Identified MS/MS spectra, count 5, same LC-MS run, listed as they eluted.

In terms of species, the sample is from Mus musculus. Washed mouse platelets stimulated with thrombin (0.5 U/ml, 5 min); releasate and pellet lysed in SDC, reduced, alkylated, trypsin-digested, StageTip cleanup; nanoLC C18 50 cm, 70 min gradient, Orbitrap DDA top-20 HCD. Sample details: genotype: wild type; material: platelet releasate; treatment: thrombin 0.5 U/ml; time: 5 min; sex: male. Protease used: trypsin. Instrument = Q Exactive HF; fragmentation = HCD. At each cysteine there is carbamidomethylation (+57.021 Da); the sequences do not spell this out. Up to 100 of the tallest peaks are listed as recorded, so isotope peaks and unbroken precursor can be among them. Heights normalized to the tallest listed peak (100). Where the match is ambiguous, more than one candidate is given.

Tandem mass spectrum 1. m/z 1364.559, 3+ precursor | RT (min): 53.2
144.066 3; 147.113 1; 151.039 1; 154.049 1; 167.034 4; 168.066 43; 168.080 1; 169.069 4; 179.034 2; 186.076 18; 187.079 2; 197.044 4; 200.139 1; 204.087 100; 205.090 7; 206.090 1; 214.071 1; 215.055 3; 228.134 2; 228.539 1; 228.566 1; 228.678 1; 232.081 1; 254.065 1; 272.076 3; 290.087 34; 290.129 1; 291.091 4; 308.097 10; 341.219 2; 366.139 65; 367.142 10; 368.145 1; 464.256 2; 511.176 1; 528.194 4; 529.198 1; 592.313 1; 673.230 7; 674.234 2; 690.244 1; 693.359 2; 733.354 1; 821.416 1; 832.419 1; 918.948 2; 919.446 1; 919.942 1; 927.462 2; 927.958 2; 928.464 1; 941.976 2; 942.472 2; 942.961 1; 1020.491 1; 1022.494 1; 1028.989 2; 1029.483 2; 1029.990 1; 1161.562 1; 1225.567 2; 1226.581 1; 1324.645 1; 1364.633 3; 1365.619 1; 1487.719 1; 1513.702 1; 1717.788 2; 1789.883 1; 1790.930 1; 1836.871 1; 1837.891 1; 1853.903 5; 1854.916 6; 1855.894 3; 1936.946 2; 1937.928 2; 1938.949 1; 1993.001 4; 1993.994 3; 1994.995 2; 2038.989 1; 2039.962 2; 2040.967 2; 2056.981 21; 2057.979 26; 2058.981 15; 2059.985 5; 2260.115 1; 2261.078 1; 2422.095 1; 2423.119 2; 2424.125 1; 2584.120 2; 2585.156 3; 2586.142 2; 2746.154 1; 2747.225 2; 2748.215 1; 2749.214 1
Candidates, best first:
1. NLINDYVSN(+2236.76)QTQGM(+15.99)IK selected as M+1, probability 0.90
Modified residues: an N-glycan of composition HexNAc4Hex5NeuGc2 on N9 and oxidation on M14
Explained intensity: 79%
Protein match: Serine protease inhibitor A3K (Serpina3k, P07759)
Taxon: Mus musculus
Assigned peaks: 144.07 [HexNAc fragment], 168.07 [HexNAc-2H2O], 169.07 [HexNAc-2H2O 13C], 186.08 [HexNAc-H2O], 187.08 [HexNAc-H2O 13C], 200.14 [a2], 204.09 [HexNAc], 205.09 [HexNAc 13C], 228.13 [b2], 290.09 [NeuGc-H2O], 291.09 [NeuGc-H2O 13C], 308.10 [NeuGc], 341.22 [b3], 366.14 [HexHexNAc], 367.14 [HexHexNAc 13C], 368.15 [HexHexNAc 13C2], 464.26 [y4], 528.19 [Hex2HexNAc], 529.20 [Hex2HexNAc 13C], 592.31 [y5], 693.36 [y6], 832.42 [b7], 927.46 [Y0^2+], 927.96 [Y0^2+ 13C], 928.46 [Y0^2+ 13C2], 1022.49 [y9], 1028.99 [Y1^2+], 1029.48 [Y1^2+ 13C], 1029.99 [Y1^2+ 13C2], 1513.70 [y13], 1853.90 [Y0], 1854.92 [Y0 13C], 2056.98 [Y1], 2057.98 [Y1 13C], 2058.98 [Y1 13C2], 2059.99 [Y1 13C3]

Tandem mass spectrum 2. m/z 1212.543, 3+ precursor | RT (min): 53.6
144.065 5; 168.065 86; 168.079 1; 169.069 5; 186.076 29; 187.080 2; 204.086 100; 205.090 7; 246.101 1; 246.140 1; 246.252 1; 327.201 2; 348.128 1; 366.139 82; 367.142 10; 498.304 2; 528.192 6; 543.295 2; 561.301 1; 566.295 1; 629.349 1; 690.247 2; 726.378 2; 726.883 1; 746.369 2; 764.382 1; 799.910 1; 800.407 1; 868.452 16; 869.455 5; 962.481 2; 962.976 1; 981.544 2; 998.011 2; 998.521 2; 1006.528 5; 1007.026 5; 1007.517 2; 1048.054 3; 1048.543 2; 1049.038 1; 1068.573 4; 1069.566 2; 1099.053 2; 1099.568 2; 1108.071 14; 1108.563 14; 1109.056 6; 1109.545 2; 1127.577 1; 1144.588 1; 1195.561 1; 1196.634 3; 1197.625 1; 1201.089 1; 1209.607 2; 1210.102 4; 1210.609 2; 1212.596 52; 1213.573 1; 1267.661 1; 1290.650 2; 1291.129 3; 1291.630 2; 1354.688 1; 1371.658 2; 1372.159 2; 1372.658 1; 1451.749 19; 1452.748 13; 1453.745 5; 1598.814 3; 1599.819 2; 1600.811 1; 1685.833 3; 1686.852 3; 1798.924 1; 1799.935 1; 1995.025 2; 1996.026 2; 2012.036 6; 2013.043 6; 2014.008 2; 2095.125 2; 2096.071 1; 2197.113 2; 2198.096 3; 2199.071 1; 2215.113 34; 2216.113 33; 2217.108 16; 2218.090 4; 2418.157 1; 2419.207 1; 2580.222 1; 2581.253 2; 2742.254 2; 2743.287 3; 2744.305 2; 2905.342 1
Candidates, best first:
1. VN(+1622.58)LSFPSAQSLPASDTHLK selected as M+1, probability 0.90
Modified residues: an N-glycan of composition HexNAc4Hex5 on N2
Explained intensity: 82%
Protein match: Pregnancy zone protein (Pzp, Q61838)
Taxon: Mus musculus
Assigned peaks: 144.07 [HexNAc fragment], 168.07 [HexNAc-2H2O], 169.07 [HexNAc-2H2O 13C], 186.08 [HexNAc-H2O], 187.08 [HexNAc-H2O 13C], 204.09 [HexNAc], 205.09 [HexNAc 13C], 327.20 [b3], 366.14 [HexHexNAc], 367.14 [HexHexNAc 13C], 498.30 [y4], 528.19 [Hex2HexNAc], 543.30 [b5-18], 561.30 [b5], 726.38 [y14^2+], 726.88 [y14^2+ 13C], 799.91 [y15^2+], 800.41 [y15^2+ 13C], 868.45 [y8], 869.46 [y8 13C], 981.54 [y9], 1006.53 [Y0^2+], 1007.03 [Y0^2+ 13C], 1068.57 [y10], 1108.07 [Y1^2+], 1108.56 [Y1^2+ 13C], 1109.06 [Y1^2+ 13C2], 1127.58 [b11-17], 1144.59 [b11], 1196.63 [y11], 1209.61 [Y2^2+], 1210.10 [Y2^2+ 13C], 1210.61 [Y2^2+ 13C2], 1267.66 [y12], 1290.65 [Y3^2+], 1354.69 [y13], 1371.66 [Y4^2+], 1372.16 [Y4^2+ 13C], 1372.66 [Y4^2+ 13C2], 1451.75 [y14], 1452.75 [y14 13C], 1453.75 [y14 13C2], 1598.81 [y15], 1599.82 [y15 13C], 1600.81 [y15 13C2], 1685.83 [y16], 1798.92 [y17], 1799.94 [y17 13C], 2012.04 [Y0], 2013.04 [Y0 13C], 2215.11 [Y1], 2216.11 [Y1 13C], 2217.11 [Y1 13C2], 2418.16 [Y2], 2580.22 [Y3]

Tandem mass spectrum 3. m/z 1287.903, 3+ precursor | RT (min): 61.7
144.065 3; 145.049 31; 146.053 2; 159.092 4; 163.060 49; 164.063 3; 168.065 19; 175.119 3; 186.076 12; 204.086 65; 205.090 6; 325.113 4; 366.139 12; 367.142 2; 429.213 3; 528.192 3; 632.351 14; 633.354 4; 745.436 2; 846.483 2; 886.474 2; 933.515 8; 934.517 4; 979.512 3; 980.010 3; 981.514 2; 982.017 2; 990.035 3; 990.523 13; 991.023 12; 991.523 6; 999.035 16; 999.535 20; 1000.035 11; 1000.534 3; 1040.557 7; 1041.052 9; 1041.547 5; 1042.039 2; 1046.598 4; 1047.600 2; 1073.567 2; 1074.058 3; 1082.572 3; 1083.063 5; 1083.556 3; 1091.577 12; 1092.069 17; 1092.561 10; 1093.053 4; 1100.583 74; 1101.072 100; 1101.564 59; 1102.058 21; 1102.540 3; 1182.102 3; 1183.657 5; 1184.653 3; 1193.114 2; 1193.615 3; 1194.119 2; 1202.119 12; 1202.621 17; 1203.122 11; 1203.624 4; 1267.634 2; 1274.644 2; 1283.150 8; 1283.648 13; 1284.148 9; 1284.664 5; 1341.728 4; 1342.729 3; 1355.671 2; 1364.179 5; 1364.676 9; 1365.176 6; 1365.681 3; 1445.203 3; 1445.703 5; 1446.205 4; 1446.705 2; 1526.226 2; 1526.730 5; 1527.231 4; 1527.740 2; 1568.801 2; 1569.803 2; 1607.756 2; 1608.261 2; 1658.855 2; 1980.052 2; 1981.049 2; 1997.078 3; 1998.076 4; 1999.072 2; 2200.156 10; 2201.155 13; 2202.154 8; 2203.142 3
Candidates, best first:
1. ELWLN(+1864.63)GTHLSTLPAAAFR, probability 0.90
Modified residues: an N-glycan of composition HexNAc2Hex9 on N5
Explained intensity: 40%
Protein match: Platelet glycoprotein V (Gp5, O08742)
Taxon: Mus musculus
Assigned peaks: 144.07 [HexNAc fragment], 159.09 [Imm-W], 168.07 [HexNAc-2H2O], 175.12 [y1], 186.08 [HexNAc-H2O], 204.09 [HexNAc], 205.09 [HexNAc 13C], 366.14 [HexHexNAc], 367.14 [HexHexNAc 13C], 429.21 [b3], 528.19 [Hex2HexNAc], 632.35 [y6], 633.35 [y6 13C], 745.44 [y7], 846.48 [y8], 933.52 [y9], 934.52 [y9 13C], 999.04 [Y0^2+], 999.54 [Y0^2+ 13C], 1000.04 [Y0^2+ 13C2], 1000.53 [Y0^2+ 13C3], 1046.60 [y10], 1047.60 [y10 13C], 1183.66 [y11], 1184.65 [y11 13C], 1202.12 [Y2^2+], 1202.62 [Y2^2+ 13C], 1203.12 [Y2^2+ 13C2], 1203.62 [Y2^2+ 13C3], 1283.15 [Y3^2+], 1283.65 [Y3^2+ 13C], 1284.15 [Y3^2+ 13C2], 1341.73 [y13], 1342.73 [y13 13C], 1445.20 [Y5^2+], 1445.70 [Y5^2+ 13C], 1446.21 [Y5^2+ 13C2], 1446.71 [Y5^2+ 13C3], 1658.86 [b16-17], 2200.16 [Y1], 2201.16 [Y1 13C], 2202.15 [Y1 13C2], 2203.14 [Y1 13C3]

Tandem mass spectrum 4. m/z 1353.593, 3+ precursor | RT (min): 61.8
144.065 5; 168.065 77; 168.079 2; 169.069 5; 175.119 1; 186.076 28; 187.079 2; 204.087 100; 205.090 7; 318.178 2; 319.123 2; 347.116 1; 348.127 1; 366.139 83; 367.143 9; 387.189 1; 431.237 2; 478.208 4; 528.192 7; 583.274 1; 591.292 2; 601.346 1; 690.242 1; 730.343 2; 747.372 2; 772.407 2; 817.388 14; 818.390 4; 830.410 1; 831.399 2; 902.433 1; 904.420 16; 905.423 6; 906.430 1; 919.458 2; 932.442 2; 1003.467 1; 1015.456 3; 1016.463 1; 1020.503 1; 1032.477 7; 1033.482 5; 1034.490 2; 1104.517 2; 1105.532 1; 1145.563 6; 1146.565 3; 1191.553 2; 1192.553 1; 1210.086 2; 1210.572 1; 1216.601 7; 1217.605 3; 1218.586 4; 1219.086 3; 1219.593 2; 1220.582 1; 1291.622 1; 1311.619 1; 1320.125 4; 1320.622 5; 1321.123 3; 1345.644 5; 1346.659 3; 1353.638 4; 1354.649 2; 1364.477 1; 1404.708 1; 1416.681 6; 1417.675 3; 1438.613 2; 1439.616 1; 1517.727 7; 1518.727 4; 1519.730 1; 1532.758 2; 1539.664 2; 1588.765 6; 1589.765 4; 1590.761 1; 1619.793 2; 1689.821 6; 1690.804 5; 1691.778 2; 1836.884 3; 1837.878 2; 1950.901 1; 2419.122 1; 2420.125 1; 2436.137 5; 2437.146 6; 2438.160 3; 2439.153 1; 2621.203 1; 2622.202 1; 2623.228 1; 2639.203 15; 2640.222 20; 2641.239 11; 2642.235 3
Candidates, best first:
1. SLGEVN(+1622.58)FTATAEALQSPELCGNK, probability 0.90
Modified residues: an N-glycan of composition HexNAc4Hex5 on N6
Explained intensity: 81%
Protein match: Pregnancy zone protein (Pzp, Q61838)
Taxon: Mus musculus
Assigned peaks: 144.07 [HexNAc fragment], 168.07 [HexNAc-2H2O], 169.07 [HexNAc-2H2O 13C], 186.08 [HexNAc-H2O], 187.08 [HexNAc-H2O 13C], 204.09 [HexNAc], 205.09 [HexNAc 13C], 318.18 [y3], 366.14 [HexHexNAc], 367.14 [HexHexNAc 13C], 387.19 [b4], 478.21 [y4], 528.19 [Hex2HexNAc], 583.27 [b6-17], 591.29 [y5], 730.34 [b7-17], 747.37 [b7], 817.39 [y7], 818.39 [y7 13C], 830.41 [b8-18], 902.43 [b9-17], 904.42 [y8], 905.42 [y8 13C], 906.43 [y8 13C2], 919.46 [b9], 1003.47 [b10-17], 1015.46 [y9-17], 1016.46 [y9-17 13C], 1020.50 [b10], 1032.48 [y9], 1033.48 [y9 13C], 1034.49 [y9 13C2], 1145.56 [y10], 1146.57 [y10 13C], 1216.60 [y11], 1217.61 [y11 13C], 1218.59 [Y0^2+], 1219.09 [Y0^2+ 13C], 1219.59 [Y0^2+ 13C2], 1291.62 [b13], 1320.13 [Y1^2+], 1320.62 [Y1^2+ 13C], 1321.12 [Y1^2+ 13C2], 1345.64 [y12], 1346.66 [y12 13C], 1404.71 [b14], 1416.68 [y13], 1417.68 [y13 13C], 1517.73 [y14], 1518.73 [y14 13C], 1519.73 [y14 13C2], 1532.76 [b15], 1588.77 [y15], 1589.77 [y15 13C], 1590.76 [y15 13C2], 1619.79 [b16], 1689.82 [y16], 1836.88 [y17], 1837.88 [y17 13C]

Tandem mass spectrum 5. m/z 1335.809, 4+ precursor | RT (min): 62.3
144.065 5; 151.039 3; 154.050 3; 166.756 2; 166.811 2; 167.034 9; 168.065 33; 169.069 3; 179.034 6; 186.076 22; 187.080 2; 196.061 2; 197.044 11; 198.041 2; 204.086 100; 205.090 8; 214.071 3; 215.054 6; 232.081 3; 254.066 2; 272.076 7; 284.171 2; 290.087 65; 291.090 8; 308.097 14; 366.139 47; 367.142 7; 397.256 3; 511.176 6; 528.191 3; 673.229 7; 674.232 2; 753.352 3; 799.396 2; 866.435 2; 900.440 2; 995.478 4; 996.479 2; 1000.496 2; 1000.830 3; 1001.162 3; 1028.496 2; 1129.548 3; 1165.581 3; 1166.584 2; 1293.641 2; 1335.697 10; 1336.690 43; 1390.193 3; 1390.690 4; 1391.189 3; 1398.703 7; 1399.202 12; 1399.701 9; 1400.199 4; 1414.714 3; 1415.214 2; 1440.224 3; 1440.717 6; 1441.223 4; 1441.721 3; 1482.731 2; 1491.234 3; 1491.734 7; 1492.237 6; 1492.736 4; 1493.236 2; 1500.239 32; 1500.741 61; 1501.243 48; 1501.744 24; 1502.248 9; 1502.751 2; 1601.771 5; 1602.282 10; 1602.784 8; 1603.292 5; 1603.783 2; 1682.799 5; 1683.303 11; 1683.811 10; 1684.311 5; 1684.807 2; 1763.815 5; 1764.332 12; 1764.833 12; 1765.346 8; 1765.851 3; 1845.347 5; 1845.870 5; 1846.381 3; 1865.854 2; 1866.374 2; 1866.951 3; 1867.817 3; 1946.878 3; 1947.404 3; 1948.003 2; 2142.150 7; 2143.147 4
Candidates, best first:
1. GDTHTQILEGLQFNLTQTSEADIHK with an N-glycan of about 2544 Da, composition not settled, probability 0.90
Assigned peaks: 144.07 [HexNAc fragment], 168.07 [HexNAc-2H2O], 169.07 [HexNAc-2H2O 13C], 186.08 [HexNAc-H2O], 187.08 [HexNAc-H2O 13C], 204.09 [HexNAc], 205.09 [HexNAc 13C], 284.17 [y2], 290.09 [NeuGc-H2O], 291.09 [NeuGc-H2O 13C], 308.10 [NeuGc], 366.14 [HexHexNAc], 367.14 [HexHexNAc 13C], 397.26 [y3], 528.19 [Hex2HexNAc], 753.35 [b7], 799.40 [y7], 866.44 [b8], 900.44 [y8], 995.48 [b9], 996.48 [b9 13C], 1000.50 [Y1^3+], 1000.83 [Y1^3+ 13C], 1001.16 [Y1^3+ 13C2], 1028.50 [y9], 1129.55 [y10], 1165.58 [b11], 1166.58 [b11 13C], 1293.64 [b12], 1398.70 [Y0^2+], 1399.20 [Y0^2+ 13C], 1399.70 [Y0^2+ 13C2], 1400.20 [Y0^2+ 13C3], 1440.72 [b13], 1441.72 [b13 13C], 1500.24 [Y1^2+], 1500.74 [Y1^2+ 13C], 1501.24 [Y1^2+ 13C2], 1501.74 [Y1^2+ 13C3], 1601.77 [Y2^2+], 1602.28 [Y2^2+ 13C], 1602.78 [Y2^2+ 13C2], 1603.29 [Y2^2+ 13C3], 1682.80 [Y3^2+], 1683.30 [Y3^2+ 13C], 1683.81 [Y3^2+ 13C2], 1684.31 [Y3^2+ 13C3], 1763.82 [Y4^2+], 1764.33 [Y4^2+ 13C], 1764.83 [Y4^2+ 13C2], 1765.35 [Y4^2+ 13C3]